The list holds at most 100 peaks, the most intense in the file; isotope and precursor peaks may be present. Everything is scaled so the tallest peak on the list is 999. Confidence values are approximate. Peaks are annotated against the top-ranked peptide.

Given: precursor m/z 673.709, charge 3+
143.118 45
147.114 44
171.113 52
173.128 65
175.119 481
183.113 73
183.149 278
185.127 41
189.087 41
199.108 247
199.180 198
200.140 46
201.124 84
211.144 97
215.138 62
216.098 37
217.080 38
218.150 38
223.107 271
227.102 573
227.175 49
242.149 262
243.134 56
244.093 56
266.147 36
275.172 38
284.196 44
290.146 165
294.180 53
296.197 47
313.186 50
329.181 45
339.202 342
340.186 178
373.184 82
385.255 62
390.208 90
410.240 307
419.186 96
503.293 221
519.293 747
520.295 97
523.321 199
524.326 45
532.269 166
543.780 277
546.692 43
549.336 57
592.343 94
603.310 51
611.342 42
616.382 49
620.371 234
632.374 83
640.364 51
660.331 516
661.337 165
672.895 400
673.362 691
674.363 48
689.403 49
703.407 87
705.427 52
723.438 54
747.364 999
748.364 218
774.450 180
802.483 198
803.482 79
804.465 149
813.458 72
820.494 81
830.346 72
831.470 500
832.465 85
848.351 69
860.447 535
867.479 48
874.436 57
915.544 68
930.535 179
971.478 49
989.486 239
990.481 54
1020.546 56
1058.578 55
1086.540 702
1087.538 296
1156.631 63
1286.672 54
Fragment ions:
y7: 747.364
y10: 1086.540
internal PE: 227.102
y8: 860.447
y6: 660.331
y1: 175.119
internal PLQ: 339.202
internal PLQA: 410.240
y10 M+1: 1087.538
a2: 183.149
y10++: 543.780
internal LQ: 242.149
internal PE-CO: 199.108
y9: 989.486
b6: 620.371
y7 M+1: 748.364
internal PLQAL: 523.321
b8-H2O: 802.483
internal LPE: 340.186
y4: 532.269
y6 M+1: 661.337
y2: 290.146
b2: 211.144
y3: 419.186
internal LS: 201.124
b8: 820.494
b8-H2O M+1: 803.482
internal LS-H2O: 183.113
internal LS-CO: 173.128
internal EL-CO: 215.138
b5: 549.336
internal EL: 243.134
y12: 1286.672
y9 M+1: 990.481
y5: 603.310
internal LQA: 313.186
y9-H2O: 971.478
internal LSGA: 329.181
internal PLQAL M+1: 524.326
internal AL: 185.127
internal SGA: 216.098
Best match: PIPLQALSLPELSGALEDR (prob. 99%)
PTMs: none; Formula: C90H151N23O29; Calculated mass: 2018.1048 Da; Bond coverage: 15 of 18; Source protein: Ankyrin repeat and SAM domain-containing protein 3 (Anks3, Q9CZK6); Residues: 608-626; Specificity: one end was not made by the enzyme

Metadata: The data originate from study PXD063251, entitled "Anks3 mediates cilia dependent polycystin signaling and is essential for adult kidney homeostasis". This sample is of Mus musculus origin. Sample conditions: strain: Pkd1 flox/flox; Pax8rtTA; TetOCre; material: primary kidney cell culture; extract: anti-Anks3 immunoprecipitate, 75 kDa gel band. The protease used was trypsin. What were the spectra measured on? Q Exactive Plus.